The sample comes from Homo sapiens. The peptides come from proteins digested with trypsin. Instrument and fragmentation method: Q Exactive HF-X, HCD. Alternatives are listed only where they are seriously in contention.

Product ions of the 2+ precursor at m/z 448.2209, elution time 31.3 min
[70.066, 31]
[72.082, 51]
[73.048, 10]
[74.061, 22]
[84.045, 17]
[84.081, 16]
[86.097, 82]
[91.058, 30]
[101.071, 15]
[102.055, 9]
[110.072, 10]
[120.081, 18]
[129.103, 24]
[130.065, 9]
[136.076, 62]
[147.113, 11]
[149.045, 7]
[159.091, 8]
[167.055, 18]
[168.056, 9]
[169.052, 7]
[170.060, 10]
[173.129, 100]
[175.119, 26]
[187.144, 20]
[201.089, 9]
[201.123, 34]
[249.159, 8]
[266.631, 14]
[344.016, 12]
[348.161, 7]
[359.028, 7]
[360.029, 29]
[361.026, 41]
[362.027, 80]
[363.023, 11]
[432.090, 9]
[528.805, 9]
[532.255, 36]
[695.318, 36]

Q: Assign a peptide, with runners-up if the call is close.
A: TVYPMER
Match confidence: good, 90%
Also possible: nothing close

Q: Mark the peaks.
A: y1 at 175.119; y4 at 532.255; y4(2+) at 266.631; y5 at 695.318; y5(2+) at 348.161; b2 at 201.123; a1 at 74.061; a2 at 173.129; immonium P at 70.066; immonium V at 72.082; immonium E-H2O at 84.045; immonium E at 102.055; immonium Y at 136.076

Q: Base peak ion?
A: m/z 173.129 is a2: the first 2 residues (TV), charge 1+, minus CO.